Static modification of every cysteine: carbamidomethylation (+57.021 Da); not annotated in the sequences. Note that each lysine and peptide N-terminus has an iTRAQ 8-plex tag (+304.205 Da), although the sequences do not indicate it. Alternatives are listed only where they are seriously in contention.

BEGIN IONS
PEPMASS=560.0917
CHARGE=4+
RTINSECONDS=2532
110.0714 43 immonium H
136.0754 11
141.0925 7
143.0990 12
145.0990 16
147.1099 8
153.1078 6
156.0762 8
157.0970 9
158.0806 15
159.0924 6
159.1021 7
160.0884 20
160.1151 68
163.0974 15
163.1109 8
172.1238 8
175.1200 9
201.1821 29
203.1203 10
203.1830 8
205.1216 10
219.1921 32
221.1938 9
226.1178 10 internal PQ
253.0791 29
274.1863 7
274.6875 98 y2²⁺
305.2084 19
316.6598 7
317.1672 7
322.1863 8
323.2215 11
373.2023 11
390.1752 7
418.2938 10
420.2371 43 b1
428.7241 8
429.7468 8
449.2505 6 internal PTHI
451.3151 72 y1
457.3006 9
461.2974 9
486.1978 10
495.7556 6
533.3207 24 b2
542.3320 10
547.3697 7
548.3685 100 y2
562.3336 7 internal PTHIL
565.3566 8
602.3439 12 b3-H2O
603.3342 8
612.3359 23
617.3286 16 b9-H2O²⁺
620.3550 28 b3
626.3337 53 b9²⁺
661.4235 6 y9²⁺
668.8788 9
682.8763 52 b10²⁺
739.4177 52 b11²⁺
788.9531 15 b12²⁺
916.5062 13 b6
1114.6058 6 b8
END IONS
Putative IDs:
- DISPQAPTHILVIPK 0.99
PTMs: only the fixed ones; Molecular formula: C89[13C]14H173N25[15N]2O27; Calculated monoisotopic mass: 2236.3405 Da; Share of listed intensity explained: 54%; Bonds covered: 11 of 14; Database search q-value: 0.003; Species: Penaeus vannamei; Residues the ladder does not order: P4-A6, P7-T8

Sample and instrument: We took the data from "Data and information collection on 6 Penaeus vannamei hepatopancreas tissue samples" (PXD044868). Organism: Penaeus vannamei. Sample conditions: material: hepatopancreas; treatment: white spot syndrome virus infection; time: 12 h post infection. Proteins were proteolysed with trypsin. Instrument | Q Exactive HF.